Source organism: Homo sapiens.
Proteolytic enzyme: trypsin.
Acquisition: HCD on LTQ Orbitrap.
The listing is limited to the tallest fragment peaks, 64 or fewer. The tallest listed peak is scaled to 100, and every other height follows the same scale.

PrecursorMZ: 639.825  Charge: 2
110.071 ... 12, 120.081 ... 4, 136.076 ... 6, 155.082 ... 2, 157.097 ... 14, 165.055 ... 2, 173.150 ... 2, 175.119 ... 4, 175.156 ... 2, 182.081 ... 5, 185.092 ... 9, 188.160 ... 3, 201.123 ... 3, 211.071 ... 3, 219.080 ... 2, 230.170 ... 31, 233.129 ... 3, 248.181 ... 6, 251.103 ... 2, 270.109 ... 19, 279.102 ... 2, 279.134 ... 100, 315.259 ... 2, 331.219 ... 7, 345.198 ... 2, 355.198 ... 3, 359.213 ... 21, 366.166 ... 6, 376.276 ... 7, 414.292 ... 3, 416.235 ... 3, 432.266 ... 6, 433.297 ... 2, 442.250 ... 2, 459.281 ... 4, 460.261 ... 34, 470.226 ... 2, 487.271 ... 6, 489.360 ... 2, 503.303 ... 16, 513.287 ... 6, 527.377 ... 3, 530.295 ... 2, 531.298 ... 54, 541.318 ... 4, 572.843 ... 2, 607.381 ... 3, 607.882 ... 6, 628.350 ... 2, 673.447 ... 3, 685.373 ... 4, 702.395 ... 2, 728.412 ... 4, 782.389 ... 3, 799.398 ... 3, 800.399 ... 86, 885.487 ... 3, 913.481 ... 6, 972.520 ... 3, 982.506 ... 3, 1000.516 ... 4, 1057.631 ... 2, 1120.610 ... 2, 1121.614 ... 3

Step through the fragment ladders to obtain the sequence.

The neutral mass of the precursor (m/z 639.825, 2+) is 1277.635 Da.

We read the y series from the C-terminus, starting from water plus a proton (19.018):
y1 182.081: +163.063 = Y
y2 279.134: +97.053 = P
y3 366.166: +87.032 = S
What is left from the last y ion to MH+: 912.48 = a gap, not read here

b series (read from the N-terminus; start 1.007, a proton):
b1 359.213: +358.206 = E with the terminal +229.16
b2 460.261: +101.048 = T
b3 531.298: +71.037 = A
b4 628.350: +97.052 = P
b5 685.373: +57.023 = G
b6 800.399: +115.026 = D
b7 913.481: +113.082 = L/I
b8 1000.516: +87.035 = S
From the final b ion to the whole peptide (MH+ minus water): 260.12 = tentatively L/I + M(+15.99), or P + Y, order unknown

The peptide in the match is [TMT6plex]-ETAPGDISPY, at 1277.634 Da by calculation. Caveat: nothing in these steps tells L from I.

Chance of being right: 0.99
Fragment ions: immonium Y 136.076 | int PG 155.082 | int SP-CO 157.097 | y1 182.081 | int SP 185.092 | int IS 201.123 | whole tag 230.170 | int PGD 270.109 | y2 279.134 | a1 331.219 | b1 359.213 | y3 366.166 | a2 432.266 | b2-H2O 442.250 | b2 460.261 | int PGDIS 470.226 | a3 503.303 | b3-H2O 513.287 | b3 531.298 | b4 628.350 | b5 685.373 | b6-H2O 782.389 | b6 800.399 | a7 885.487 | b7 913.481 | a8 972.520 | b8-H2O 982.506 | b8 1000.516